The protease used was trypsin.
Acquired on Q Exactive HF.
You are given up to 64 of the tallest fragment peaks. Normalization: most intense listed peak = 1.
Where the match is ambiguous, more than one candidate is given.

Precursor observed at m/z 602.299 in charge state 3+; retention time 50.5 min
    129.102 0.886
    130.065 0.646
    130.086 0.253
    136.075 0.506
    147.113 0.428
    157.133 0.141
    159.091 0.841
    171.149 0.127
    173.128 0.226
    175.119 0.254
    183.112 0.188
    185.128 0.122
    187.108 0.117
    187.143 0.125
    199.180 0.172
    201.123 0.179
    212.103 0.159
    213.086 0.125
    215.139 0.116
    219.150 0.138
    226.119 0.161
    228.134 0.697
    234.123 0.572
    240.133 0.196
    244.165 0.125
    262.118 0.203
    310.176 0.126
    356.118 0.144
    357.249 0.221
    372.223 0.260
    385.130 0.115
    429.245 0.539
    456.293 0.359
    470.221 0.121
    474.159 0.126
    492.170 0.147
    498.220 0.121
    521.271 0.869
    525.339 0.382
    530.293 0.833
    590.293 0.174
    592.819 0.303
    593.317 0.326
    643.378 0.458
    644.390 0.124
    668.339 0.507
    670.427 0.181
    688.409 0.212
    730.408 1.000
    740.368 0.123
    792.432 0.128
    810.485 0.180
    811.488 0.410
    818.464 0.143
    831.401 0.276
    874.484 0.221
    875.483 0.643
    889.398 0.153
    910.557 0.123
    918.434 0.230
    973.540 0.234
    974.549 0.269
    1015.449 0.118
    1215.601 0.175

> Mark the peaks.
y1 +K 147.113, y3 +PQ 372.223, y4 +G 429.245, y5 +T 530.293, y6 +L 643.378, y7 +S 730.408, y11 1215.601, b2 +NF 262.118, b5 +EKA 590.293, b8 +PDS 889.398, y1-H2O 129.102, y1-NH3 130.086, a2 234.123, immonium W 159.091

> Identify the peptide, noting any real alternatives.
NFEKAPDSWSLTGPQK
Match confidence: 0.99